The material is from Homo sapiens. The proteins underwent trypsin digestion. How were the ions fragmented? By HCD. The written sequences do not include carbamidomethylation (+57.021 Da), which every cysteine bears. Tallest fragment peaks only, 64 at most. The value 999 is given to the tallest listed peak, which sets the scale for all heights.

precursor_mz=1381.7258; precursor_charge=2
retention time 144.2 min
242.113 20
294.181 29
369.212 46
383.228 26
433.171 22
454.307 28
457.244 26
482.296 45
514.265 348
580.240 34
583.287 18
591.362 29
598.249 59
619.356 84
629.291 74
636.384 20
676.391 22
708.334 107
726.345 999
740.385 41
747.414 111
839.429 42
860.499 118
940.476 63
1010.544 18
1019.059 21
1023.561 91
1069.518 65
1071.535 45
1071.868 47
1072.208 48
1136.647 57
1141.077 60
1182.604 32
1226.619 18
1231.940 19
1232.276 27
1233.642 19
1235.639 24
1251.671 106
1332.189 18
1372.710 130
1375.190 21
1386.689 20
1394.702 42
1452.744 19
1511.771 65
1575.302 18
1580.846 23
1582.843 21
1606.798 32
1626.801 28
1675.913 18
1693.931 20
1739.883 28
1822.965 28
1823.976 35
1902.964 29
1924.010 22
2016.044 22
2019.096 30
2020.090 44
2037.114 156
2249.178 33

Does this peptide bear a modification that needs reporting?
Yes, the peptide bears deamidation on N20.

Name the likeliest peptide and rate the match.
1. VPTAIHQLYLDSNKIETIPN[+0.9840]GYFK: almost certain

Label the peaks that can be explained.
y2 294.181, b4 369.212, PTAI internal 383.228, PN[+0.9840]GY internal 433.171, y3 457.244, b5 482.296, y4 514.265, PN[+0.9840]GYF internal 580.240, a6 591.362, b6 619.356, y5 629.291, y6 726.345, b7 747.414, y7 839.429, b8 860.499, y8 940.476, b18-NH3²⁺ 1010.544, b18²⁺ 1019.059, b9 1023.561, y9 1069.518, b10 1136.647, y19²⁺ 1141.077, y10 1182.604, b22-NH3²⁺ 1226.619, b11 1251.671, y23²⁺ 1332.189, prec-H2O²⁺ 1372.710, b13 1452.744, y13 1511.771, b14 1580.846, y14 1626.801, b15-H2O 1675.913, b15 1693.931, y15 1739.883, b16 1822.965, b16 iso1 1823.976, b17 1924.010, y17 2016.044, b18-H2O 2019.096, b18-NH3 2020.090, b18 2037.114, b20 2249.178